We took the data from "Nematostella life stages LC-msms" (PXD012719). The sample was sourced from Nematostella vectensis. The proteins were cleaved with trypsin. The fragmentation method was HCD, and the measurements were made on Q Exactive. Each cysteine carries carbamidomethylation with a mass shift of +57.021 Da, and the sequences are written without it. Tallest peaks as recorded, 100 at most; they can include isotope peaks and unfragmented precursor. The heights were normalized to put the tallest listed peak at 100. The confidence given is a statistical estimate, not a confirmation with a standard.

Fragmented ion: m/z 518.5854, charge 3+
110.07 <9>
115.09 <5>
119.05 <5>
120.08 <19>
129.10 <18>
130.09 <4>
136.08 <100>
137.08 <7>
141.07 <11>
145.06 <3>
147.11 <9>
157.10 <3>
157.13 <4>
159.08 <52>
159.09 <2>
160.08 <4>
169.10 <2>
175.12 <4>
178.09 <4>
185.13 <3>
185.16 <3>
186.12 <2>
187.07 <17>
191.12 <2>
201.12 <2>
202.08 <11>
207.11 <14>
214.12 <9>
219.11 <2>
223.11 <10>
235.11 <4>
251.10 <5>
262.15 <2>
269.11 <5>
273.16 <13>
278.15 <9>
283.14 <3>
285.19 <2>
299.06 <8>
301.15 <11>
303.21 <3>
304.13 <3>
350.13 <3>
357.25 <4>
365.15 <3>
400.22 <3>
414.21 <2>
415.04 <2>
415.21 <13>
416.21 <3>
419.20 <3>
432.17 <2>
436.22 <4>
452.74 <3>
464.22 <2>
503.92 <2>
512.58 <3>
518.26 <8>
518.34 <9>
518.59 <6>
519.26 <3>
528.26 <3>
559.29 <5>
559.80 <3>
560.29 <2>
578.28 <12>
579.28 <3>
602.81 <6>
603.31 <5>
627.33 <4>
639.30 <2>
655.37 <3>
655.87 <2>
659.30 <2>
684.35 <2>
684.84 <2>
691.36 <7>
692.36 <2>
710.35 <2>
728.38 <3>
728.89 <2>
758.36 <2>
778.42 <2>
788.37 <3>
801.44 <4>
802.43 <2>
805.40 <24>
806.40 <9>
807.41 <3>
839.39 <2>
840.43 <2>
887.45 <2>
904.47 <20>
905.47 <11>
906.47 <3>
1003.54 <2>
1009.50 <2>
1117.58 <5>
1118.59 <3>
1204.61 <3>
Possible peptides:
#1 DAYSGGVVNLYHMK [very high]
Formula: C69H104N18O21S; Mass error: -0.0 ppm; Intensity explained: 71%; Precursor neutral mass: 1552.734 Da
Peak annotations:
y1 147.11
y2 278.15
y3 415.21
y4 578.28
y5 691.36
y6 805.40
y7 904.47
y7(2+) 452.74
y8 1003.54
y10 1117.58
y10(2+) 559.29
y11 1204.61
y11(2+) 602.81
y12(2+) 684.35
b2 187.07
b3 350.13
y1-18 129.10
y1-17 130.09
y6-17 788.37
y7-17 887.45
a2 159.08
prec-18(3+) 512.58
SG internal 145.06
GV internal 157.10
VN-28 internal 186.12
SGG internal 202.08
AY-28 internal 207.11
VN internal 214.12
YS-28 internal 223.11
AY internal 235.11
YS internal 251.10
HM internal 269.11
YSGG internal 365.15
LYH internal 414.21
YHM internal 432.17
NLYH internal 528.26
imm H 110.07
imm Y 136.08
imm Y+i 137.08
a2+i 160.08
y3+i 416.21
y10(2+)+i 559.80
y4+i 579.28
y11(2+)+i 603.31
y12(2+)+i 684.84
y5+i 692.36
y6+i 806.40
y6+2i 807.41
y7+i 905.47
y7+2i 906.47
y10+i 1118.59